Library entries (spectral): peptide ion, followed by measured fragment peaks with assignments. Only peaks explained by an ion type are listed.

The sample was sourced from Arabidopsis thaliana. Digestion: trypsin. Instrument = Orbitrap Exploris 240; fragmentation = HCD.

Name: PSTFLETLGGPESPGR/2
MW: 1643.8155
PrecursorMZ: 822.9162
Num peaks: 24
120.081 45 imm F
157.098 19 a2
167.082 18 b2-H2O
175.120 24 y1
185.092 20 b2
242.115 21 int SPG
268.130 50 b3-H2O
286.141 31 b3
329.194 25 y3
405.214 17 a4
415.200 20 b4-H2O
416.228 16 y4
433.206 27 b4
518.300 18 a5
546.298 18 b5
642.323 21 y6
675.332 13 b6
699.345 36 y7
756.365 100 y8
869.448 44 y9
970.498 66 y10
1099.539 70 y11
1212.625 37 y12
1359.700 15 y13
Confidence: 99%

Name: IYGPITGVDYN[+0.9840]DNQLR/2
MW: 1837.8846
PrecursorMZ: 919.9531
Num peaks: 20
127.087 26 int GP-CO
136.076 57 imm Y
155.082 47 int GP
175.119 28 y1
183.150 61 int PI-CO
187.145 65 int IT-CO
211.144 18 int PI
215.140 54 int IT
249.160 41 a2
268.167 21 int GPI
530.303 32 y4
645.338 35 y5
753.365 20 y13++
760.365 34 y6
923.424 50 y7
1038.453 60 y8
1137.534 24 y9
1194.545 89 b11
1295.589 100 y11
1562.756 25 y14
Confidence: 98%